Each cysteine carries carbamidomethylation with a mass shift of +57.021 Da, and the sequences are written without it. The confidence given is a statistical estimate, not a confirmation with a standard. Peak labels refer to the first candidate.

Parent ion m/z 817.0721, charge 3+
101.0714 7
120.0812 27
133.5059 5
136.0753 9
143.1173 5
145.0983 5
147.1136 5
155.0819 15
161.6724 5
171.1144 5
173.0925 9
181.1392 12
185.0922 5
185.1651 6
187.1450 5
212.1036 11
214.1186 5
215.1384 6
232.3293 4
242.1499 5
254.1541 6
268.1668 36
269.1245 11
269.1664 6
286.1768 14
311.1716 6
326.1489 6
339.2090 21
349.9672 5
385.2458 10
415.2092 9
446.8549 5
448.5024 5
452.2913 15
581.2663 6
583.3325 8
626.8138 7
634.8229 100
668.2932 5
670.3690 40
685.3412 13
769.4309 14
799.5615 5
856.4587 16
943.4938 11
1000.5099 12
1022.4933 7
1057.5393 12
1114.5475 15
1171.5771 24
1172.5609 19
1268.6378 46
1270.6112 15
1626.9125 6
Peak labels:
- 181.1392: y1 +R[+6.0201]
- 268.1668: y2 +S
- 339.2090: y3 +A
- 452.2913: y4 +I
- 583.3325: y5 +M
- 670.3690: y6 +S
- 769.4309: y7 +V
- 856.4587: y8 +S
- 943.4938: y9 +S
- 1000.5099: y10 +G
- 1057.5393: y11 +G
- 1114.5475: y12 +G
- 1171.5771: y13 +G
- 1268.6378: y14 +P
- 634.8229: y14^2
- 685.3412: y15^2 +T
- 173.0925: b2 +AT
- 286.1768: b3 +L
- 385.2458: b4 +V
- 155.0819: b2-H2O
- 145.0983: a2
- 187.1450: internal TL-CO
- 212.1036: internal PGG
- 215.1384: internal TL
- 269.1245: internal PGGG
- 120.0812: F immonium
Proposed sequence: ATLVESSTSGFTPGGGGSSVSMIASR[+6.0201] (confidence 0.99)
Chemical formula: C95[13C]6H167N29O39S
Theoretical neutral mass: 2448.1898 Da
Share of listed intensity explained: 73%
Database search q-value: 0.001
Species: Homo sapiens

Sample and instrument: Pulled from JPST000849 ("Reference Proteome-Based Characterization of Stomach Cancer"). The material is from Homo sapiens. Digestion protease: trypsin. Instrument: Q Exactive, HCD.